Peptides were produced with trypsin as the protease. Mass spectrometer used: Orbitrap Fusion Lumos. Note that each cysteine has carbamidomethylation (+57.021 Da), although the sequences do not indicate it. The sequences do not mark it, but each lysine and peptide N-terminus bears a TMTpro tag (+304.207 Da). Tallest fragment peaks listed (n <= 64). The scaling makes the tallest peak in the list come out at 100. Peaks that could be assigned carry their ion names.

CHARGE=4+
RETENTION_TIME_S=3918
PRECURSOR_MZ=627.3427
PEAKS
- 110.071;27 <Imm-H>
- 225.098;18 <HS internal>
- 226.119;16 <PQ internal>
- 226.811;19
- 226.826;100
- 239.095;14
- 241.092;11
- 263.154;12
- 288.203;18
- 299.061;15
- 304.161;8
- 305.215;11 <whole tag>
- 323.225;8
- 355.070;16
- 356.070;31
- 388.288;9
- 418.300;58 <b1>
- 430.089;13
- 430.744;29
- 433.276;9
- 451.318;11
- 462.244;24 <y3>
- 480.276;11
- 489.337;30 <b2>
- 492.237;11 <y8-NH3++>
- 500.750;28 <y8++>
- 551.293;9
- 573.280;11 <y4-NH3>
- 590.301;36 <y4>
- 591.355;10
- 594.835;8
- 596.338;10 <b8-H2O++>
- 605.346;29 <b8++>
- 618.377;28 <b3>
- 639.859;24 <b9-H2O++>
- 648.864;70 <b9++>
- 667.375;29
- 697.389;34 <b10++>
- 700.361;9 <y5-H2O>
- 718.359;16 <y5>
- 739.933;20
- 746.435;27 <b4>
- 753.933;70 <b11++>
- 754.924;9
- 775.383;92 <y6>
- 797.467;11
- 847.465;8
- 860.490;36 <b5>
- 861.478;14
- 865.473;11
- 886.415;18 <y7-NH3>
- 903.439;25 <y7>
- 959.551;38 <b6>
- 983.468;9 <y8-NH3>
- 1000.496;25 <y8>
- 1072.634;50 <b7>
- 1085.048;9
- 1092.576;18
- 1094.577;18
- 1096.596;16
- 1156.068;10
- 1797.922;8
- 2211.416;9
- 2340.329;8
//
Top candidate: IAEQNVIHSPLPQGQQWTR, 0.99
Calculated monoisotopic mass: 2505.3413 Da
Precursor mass error: +0.2 ppm
Intensity explained: 61%
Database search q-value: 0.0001
Precursor neutral mass: 2505.342 Da